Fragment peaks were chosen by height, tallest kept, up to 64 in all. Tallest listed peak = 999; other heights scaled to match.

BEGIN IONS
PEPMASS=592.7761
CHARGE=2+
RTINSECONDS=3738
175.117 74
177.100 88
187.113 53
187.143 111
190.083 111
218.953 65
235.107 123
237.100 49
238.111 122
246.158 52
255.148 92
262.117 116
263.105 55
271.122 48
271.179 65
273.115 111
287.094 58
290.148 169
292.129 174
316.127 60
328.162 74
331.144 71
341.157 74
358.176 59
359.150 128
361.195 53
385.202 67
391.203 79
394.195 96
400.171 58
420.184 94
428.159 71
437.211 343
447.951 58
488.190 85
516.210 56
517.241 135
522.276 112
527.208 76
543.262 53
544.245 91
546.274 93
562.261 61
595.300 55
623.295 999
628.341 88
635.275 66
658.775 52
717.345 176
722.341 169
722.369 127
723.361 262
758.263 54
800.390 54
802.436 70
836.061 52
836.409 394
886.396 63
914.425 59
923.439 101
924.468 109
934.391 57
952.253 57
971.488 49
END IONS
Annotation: y1 = 175.117 | y2 = 290.148 | y3 = 437.211 | y4 = 623.295 | y5 = 722.369 | y6 = 836.409 | y7 = 923.439 | b3 = 262.117 | b6 = 562.261 | y2-NH3 = 273.115 | y3-NH3 = 420.184 | b4-H2O = 331.144 | b6-H2O = 544.245 | int GFS = 292.129
First choice: GGFSNVWFDR
Chance of being right: 99%
PTMs: none; Formula: C55H73N15O15; Calculated monoisotopic mass: 1183.5411 Da; Explained intensity: 42%; Backbone bonds with an ion: 7 of 9; From protein: palmitoyl-protein hydrolase (Lyplal1, A0ABK0LED6); Location: 93-102; Precursor neutral mass: 1183.538 Da; Stretches of unproven order: G1-F3

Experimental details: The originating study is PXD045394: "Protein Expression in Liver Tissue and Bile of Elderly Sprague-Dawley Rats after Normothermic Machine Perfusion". This one is from Rattus norvegicus. Conditions of this sample: strain: Sprague-Dawley; material: liver tissue. The proteins underwent trypsin digestion. Recorded on impact II.